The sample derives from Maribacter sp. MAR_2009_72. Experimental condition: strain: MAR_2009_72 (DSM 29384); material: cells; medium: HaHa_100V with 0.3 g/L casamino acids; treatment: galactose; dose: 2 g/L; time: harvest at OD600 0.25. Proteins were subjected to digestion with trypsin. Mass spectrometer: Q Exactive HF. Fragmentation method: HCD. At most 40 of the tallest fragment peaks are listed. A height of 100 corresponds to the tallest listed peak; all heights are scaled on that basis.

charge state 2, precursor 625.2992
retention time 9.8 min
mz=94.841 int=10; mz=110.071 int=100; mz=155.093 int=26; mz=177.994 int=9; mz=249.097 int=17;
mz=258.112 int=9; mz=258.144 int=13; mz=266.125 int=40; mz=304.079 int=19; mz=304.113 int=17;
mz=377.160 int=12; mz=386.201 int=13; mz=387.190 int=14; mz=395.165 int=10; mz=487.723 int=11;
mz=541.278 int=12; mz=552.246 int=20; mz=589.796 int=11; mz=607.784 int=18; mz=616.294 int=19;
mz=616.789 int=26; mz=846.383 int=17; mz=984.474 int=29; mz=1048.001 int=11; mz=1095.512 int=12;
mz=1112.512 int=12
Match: HQESINHQEK
Match probability: 99%
Next best: n/a
Modifications: none
Elemental formula: C51H80N18O19
Mass error: -0.7 ppm
Matched intensity: 74%
Bond coverage: 7 of 9
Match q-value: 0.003
Measured neutral mass: 1248.584 Da
Matched peaks:
- imm. H, 110.07
- b2-NH3, 249.10
- y2-H2O, 258.14
- b2, 266.13
- b3-H2O, 377.16
- y3-H2O, 386.20
- y3-NH3, 387.19
- b3, 395.17
- b8++, 487.72
- y4, 541.28
- b9++, 552.25
- precursor-H2O++, 616.29
- precursor-NH3++, 616.79
- b7, 846.38
- y8, 984.47
- y9-NH3, 1095.51
- y9, 1112.51